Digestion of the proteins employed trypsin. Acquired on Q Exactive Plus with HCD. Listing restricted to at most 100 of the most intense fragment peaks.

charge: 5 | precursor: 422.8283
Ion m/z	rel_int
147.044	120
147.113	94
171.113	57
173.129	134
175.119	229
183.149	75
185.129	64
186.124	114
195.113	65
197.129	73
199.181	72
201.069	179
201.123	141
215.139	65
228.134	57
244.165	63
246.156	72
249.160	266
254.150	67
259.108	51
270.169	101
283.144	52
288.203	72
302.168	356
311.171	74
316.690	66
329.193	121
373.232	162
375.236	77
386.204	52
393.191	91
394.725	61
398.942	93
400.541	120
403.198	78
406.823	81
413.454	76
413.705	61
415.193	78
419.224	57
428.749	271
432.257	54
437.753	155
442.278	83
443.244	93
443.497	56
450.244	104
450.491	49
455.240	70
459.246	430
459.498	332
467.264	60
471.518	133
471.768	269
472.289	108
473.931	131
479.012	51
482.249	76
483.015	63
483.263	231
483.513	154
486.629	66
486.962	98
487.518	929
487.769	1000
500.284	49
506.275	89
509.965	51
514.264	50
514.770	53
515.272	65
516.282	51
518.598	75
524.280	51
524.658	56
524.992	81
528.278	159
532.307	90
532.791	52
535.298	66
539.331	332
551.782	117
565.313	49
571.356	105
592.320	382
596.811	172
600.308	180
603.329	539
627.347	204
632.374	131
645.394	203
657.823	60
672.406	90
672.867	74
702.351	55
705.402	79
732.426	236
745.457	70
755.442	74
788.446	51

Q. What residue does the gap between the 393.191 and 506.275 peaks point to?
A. The two peaks differ by 113.084; this matches leucine or isoleucine (L/I), residue mass 113.084.

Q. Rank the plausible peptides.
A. YLREEVKEFQGKPIM(ox)AR
Confidence: 0.99

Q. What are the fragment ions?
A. 175.119 y1 | 246.156 y2 | 393.191 y3 | 506.275 y4 | 603.329 y5 | 302.168 y5++ | 788.446 y7 | 394.725 y7++ | 596.811 y10++ | 473.931 y12+++ | 524.280 b8++ | 329.193 y3-CH4SO | 442.278 y4-CH4SO | 539.331 y5-CH4SO | 270.169 y5-CH4SO++ | 450.244 y8-NH3++ | 515.272 b8-H2O++ | 249.160 a2 | 419.224 prec-H2O^5